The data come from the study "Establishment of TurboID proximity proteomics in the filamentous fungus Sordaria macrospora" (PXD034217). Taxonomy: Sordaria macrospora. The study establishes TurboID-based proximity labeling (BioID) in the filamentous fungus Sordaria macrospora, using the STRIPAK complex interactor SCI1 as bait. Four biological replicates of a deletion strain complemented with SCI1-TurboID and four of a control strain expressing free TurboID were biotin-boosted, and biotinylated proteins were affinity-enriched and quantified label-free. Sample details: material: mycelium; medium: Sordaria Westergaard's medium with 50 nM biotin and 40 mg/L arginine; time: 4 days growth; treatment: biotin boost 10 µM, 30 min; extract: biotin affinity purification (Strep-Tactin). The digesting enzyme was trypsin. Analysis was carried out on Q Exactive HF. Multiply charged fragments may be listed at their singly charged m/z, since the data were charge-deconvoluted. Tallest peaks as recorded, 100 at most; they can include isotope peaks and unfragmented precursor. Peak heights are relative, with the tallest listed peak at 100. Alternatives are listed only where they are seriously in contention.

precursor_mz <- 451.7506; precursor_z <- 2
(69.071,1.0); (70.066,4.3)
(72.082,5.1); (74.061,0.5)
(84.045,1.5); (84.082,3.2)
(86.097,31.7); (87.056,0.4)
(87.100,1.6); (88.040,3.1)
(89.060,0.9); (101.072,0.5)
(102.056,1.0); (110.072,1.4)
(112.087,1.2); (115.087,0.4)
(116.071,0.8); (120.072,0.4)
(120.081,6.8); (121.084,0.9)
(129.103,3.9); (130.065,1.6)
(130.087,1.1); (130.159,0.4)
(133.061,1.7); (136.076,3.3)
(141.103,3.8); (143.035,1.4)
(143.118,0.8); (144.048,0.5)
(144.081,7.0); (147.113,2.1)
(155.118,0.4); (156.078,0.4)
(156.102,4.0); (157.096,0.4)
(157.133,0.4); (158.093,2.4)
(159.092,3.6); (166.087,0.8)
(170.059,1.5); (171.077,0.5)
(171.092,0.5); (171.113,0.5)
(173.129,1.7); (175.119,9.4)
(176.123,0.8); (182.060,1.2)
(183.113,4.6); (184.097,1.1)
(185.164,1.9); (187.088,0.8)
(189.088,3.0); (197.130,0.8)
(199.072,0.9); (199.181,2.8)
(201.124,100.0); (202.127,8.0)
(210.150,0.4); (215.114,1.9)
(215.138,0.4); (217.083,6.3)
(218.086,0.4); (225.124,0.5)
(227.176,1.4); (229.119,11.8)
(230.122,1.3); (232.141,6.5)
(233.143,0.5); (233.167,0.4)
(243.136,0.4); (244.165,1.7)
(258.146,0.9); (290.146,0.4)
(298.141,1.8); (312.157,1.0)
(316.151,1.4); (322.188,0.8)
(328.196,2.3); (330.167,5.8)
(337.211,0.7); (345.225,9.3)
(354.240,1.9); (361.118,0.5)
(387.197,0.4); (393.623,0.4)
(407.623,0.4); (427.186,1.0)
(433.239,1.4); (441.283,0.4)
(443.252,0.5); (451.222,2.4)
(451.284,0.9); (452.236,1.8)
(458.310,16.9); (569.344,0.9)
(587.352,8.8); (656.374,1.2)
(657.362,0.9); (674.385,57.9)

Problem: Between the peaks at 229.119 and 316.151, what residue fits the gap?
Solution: The gap is 87.032, which matches serine (S), residue mass 87.032.

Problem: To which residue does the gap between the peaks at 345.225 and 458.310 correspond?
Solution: Measured gap 113.085 versus residue mass 113.084: a match to leucine or isoleucine (L/I).

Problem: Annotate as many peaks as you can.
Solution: y1 +R (175.119), y2 +G (232.141), y3 +L (345.225), y4 +L (458.310), y5 +E (587.352), y6 +S (674.385), b2 +DI (229.119), b3 +S (316.151), y1-NH3 (158.093), y2-NH3 (215.114), y3-NH3 (328.196), y4-NH3 (441.283), y5-H2O (569.344), y6-H2O (656.374), y6-NH3 (657.362), b3-H2O (298.141), b4-H2O (427.186), a1 (88.040), a2 (201.124), internal LG-CO (143.118), internal LG (171.113), internal SE-CO (189.088), internal SE-H2O (199.072), internal LL-CO (199.181), internal EL-CO (215.138), internal SE (217.083), internal EL-H2O (225.124), internal LL (227.176), internal EL (243.136), internal ISE-H2O (312.157), internal ISE (330.167), internal ISEL (443.252), immonium E-H2O (84.045), immonium L/I (86.097), immonium E (102.056), immonium R-NH3 (112.087), immonium L/I isotope (87.100), y1 isotope (176.123), a2 isotope (202.127), internal SE isotope (218.086), b2 isotope (230.122), y2 isotope (233.143)

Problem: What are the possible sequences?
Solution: DISELLGR
Posterior probability: 0.99

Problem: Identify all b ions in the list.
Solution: b2 and b3.

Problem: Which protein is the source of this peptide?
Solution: arginine--tRNA ligase (SMACR_08028, A0A8S8ZRE2), residues 471 to 478.

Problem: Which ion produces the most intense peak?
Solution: The ion at m/z 201.124 is a2, corresponding to the first 2 residues (DI), charge 1+, minus CO.